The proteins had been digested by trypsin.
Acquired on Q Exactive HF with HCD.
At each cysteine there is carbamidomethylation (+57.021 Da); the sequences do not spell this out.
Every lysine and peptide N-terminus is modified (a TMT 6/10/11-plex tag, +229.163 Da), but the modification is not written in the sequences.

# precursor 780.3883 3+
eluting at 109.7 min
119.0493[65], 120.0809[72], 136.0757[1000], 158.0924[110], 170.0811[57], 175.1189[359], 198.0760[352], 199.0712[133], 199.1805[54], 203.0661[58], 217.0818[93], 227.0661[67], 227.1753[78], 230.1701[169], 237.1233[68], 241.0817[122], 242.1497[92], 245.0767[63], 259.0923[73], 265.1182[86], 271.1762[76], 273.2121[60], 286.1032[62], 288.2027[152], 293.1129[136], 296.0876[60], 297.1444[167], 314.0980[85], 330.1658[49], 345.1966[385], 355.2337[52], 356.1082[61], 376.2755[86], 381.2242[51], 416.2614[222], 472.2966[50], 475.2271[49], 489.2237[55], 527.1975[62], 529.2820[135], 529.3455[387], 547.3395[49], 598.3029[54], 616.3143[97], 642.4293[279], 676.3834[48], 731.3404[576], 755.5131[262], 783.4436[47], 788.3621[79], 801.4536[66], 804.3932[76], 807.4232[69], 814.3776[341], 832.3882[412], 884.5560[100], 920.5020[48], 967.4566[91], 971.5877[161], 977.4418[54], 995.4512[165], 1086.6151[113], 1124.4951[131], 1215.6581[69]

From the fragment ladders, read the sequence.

Converting the precursor at m/z 780.3883 (3+) to neutral mass gives 2338.143 Da.

y series, C-terminal residue first, counted from water plus a proton (19.018):
y1 175.1189: +156.1011 = R
y2 288.2027: +113.0838 = L/I
y3 416.2614: +128.0587 = Q
y4 529.3455: +113.0841 = L/I
y5 642.4293: +113.0838 = L/I
y6 755.5131: +113.0838 = L/I
y7 884.5560: +129.0429 = E
y8 971.5877: +87.0317 = S
y9 1086.6151: +115.0274 = D
y10 1215.6581: +129.0430 = E
Gap from the last y ion to MH+: 1123.49 = residues not identified by this step

Start at 1.007 (a proton) and follow the b series from the N-terminus:
b1 345.1966: +344.1893 = D with the terminal +229.16
b3 529.2820: +184.0854 = a gap that fits P + S (order open)
b4 616.3143: +87.0323 = S
b5 731.3404: +115.0261 = D
b6 832.3882: +101.0478 = T
b7 995.4512: +163.0630 = Y
b8 1124.4951: +129.0439 = E

Reading, N- to C-terminus: D[gap 184.0854]SDTYEEDSELLLQLR (unresolved stretches are given as masses). Any L could be I.

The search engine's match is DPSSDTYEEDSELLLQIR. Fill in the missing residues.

- PS: calculated 184.085, observed 184.0854
Whole peptide: calculated 2338.138 Da, measured 2338.143.

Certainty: 99%
Fragment matches:
175.1189,y1
288.2027,y2
416.2614,y3
529.3455,y4
642.4293,y5
755.5131,y6
884.5560,y7
971.5877,y8
1086.6151,y9
1215.6581,y10
345.1966,b1
529.2820,b3
616.3143,b4
731.3404,b5
832.3882,b6
995.4512,b7
1124.4951,b8
158.0924,y1-NH3
271.1762,y2-NH3
598.3029,b4-H2O
814.3776,b6-H2O
977.4418,b7-H2O
804.3932,a6
967.4566,a7
199.0712,internal DT-H2O
199.1805,internal LL-CO
203.0661,internal SD
217.0818,internal DT
227.0661,internal ED-H2O
227.1753,internal LL
237.1233,internal TY-CO
241.0817,internal EE-H2O
242.1497,internal LQ
245.0767,internal ED
259.0923,internal EE
265.1182,internal TY
293.1129,internal YE
330.1658,internal SEL
355.2337,internal LLQ
136.0757,Imm-Y
230.1701,intact tag